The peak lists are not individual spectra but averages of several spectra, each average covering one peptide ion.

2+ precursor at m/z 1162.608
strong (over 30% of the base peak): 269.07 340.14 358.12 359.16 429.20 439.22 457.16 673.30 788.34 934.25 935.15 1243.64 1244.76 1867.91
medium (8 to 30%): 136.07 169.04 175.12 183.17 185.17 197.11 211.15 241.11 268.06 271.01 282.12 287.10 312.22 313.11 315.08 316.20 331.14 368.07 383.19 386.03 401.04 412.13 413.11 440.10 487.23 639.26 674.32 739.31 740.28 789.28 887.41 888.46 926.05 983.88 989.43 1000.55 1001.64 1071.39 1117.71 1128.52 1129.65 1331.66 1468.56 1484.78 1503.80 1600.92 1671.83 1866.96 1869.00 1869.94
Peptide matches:
#1 ASAGAVPVADQLDQ(+0.98)LVDSVQLAR [60%]
#2 ASAGAVPVADQ(+0.98)LDQLVDSVQLAR [35%]
The peaks do not settle the modification site.
Matched peaks for the leading candidate: y17^2 = 934.25; b5 = 358.12; y6 = 673.30; y17 = 1867.91; b6-H2O = 439.22; b5-H2O = 340.14; b6 = 457.16; b4-H2O = 269.07; a6 = 429.20; y7 = 788.34; y8 = 887.41; b4 = 287.10; y15 = 1671.83; y4 = 487.23; y1 = 175.12; y17 iso1 = 1869.00; y9 = 1000.55; y7 iso1 = 789.28; y8 iso1 = 888.46; y6 iso1 = 674.32; y18^2 = 983.88; b6-H2O iso1 = 440.10

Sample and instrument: organism=Zea mays. How were the ions fragmented? By HCD. Low-resolution MS/MS; allow 0.5 m/z on fragment masses.